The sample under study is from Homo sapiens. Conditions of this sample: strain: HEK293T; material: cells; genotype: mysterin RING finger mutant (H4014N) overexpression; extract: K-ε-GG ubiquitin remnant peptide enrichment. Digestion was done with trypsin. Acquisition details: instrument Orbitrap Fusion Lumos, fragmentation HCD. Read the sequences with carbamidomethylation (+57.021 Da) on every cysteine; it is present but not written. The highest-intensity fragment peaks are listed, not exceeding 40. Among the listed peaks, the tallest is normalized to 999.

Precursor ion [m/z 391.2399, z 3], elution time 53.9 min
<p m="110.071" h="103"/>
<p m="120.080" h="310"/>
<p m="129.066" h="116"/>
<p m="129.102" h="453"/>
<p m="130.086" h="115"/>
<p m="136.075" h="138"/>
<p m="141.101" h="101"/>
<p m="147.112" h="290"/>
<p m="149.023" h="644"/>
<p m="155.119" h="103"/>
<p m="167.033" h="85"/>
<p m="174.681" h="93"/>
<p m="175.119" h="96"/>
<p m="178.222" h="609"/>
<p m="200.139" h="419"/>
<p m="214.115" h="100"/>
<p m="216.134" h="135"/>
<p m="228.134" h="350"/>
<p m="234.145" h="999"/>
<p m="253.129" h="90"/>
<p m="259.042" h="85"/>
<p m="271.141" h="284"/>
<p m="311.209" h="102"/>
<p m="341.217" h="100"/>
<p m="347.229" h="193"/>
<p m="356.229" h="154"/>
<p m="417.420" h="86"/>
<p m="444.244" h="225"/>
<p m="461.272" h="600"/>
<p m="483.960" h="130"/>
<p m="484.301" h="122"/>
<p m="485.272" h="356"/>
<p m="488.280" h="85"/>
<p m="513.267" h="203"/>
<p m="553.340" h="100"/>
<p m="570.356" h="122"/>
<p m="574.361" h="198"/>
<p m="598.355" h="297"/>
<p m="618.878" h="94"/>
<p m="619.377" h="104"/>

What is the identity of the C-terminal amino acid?
That is lysine (K).

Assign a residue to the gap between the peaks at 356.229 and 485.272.
Spacing 129.043 -> glutamate (E), residue mass 129.043.

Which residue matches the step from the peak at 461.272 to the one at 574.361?
The observed gap, 113.089, agrees with the residue mass of leucine or isoleucine (L/I), 113.084.

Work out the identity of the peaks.
234.145 y(2), 461.272 y(4), 129.102 y(1)-H2O, 485.272 b(3), 598.355 b(4), 147.112 y(1), 444.244 y(4)-NH3, 574.361 y(5), 347.229 y(3), 356.229 b(2), 216.134 y(2)-H2O, 570.356 a(4), 130.086 y(1)-NH3, 341.217 int. LIN

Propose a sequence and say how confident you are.
LK(+114.04)ELINISK
Conf.: 99%

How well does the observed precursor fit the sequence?
Calc. m/z 391.2397, error +0.6 ppm.

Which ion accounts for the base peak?
The peak at m/z 234.145 is the ion y(2), which here means the last 2 residues (SK), charge 1+.